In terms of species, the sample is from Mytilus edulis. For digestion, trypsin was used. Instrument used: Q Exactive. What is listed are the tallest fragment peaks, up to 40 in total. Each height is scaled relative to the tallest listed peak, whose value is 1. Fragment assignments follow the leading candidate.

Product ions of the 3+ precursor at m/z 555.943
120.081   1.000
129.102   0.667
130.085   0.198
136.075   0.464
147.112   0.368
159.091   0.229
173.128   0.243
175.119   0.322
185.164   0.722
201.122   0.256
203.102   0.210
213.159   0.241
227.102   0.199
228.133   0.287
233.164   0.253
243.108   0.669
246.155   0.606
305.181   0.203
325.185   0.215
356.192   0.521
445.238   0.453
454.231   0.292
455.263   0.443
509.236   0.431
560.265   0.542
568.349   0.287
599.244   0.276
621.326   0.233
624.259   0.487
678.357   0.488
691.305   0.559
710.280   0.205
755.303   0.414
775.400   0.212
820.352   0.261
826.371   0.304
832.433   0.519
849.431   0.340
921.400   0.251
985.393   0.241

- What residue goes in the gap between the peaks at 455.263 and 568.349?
  Observed 113.086, residue mass 113.084, matched to leucine or isoleucine (L/I).

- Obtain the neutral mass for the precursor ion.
  Result 1664.807 Da; calc: (m/z − 1.00728) × 3.

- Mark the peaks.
  185.164 a2, 129.102 y1-H2O, 691.305 y7-CH4SO, 560.265 y6-CH4SO, 356.192 int INQ, 624.259 y6, 445.238 y5-CH4SO, 455.263 b4, 509.236 y5, 755.303 y7, 147.112 y1, 568.349 b5, 820.352 y8-CH4SO, 201.122 y2-NH3, 921.400 y9-CH4SO, 985.393 y9, 213.159 b2, 305.181 y3, 130.085 y1-NH3

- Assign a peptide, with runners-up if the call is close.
  VINQLLTEMDGM(+15.99)SAK, 0.99

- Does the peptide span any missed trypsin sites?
  No, none.

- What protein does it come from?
  VCP (MEDL_2453, A0A8S3PVZ6), residues 505 to 519.

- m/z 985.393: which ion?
  m/z 985.393 is due to y9, that is, the last 9 residues (TEMDGMSAK), charge 1+.